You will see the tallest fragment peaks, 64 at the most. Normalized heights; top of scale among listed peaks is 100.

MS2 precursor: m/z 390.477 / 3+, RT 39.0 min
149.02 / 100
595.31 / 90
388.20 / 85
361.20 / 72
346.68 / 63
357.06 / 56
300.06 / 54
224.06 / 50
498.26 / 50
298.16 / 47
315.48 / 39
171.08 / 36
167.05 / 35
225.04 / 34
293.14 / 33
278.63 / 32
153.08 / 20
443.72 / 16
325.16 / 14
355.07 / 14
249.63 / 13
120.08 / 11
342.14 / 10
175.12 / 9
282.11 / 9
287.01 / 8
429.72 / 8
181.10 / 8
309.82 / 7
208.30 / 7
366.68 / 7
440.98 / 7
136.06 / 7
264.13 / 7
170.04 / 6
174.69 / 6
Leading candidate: S[Phospho]ET[Phospho]PPHWR (0.99)
Formula: C45H66N14O19P2 | Calculated mass: 1168.4104 Da | Share of listed intensity explained: 40% | Bonds covered: 5 of 7 | Protein match: Peptidyl-prolyl cis-trans isomerase G (PPIG, Q13427) | Protein positions: 356-363 | Protein's organism: Homo sapiens | Neutral mass: 1168.409 Da | Residues whose order the peaks leave open: S1-T3
Fragment ions: 175.12 y1 | 361.20 y2 | 498.26 y3 | 249.63 y3^2 | 595.31 y4 | 298.16 y4^2 | 346.68 y5^2 | 388.20 y6-H3PO4^2

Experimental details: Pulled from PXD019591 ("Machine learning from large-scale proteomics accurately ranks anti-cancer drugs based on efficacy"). The specimen is from Homo sapiens. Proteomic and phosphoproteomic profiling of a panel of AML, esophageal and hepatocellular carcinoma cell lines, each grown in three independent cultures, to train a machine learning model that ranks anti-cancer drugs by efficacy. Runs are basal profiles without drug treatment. Recorded for this sample: material: cancer cell line. Proteolytic enzyme: trypsin. Tandem mass spectra were obtained on Q Exactive Plus.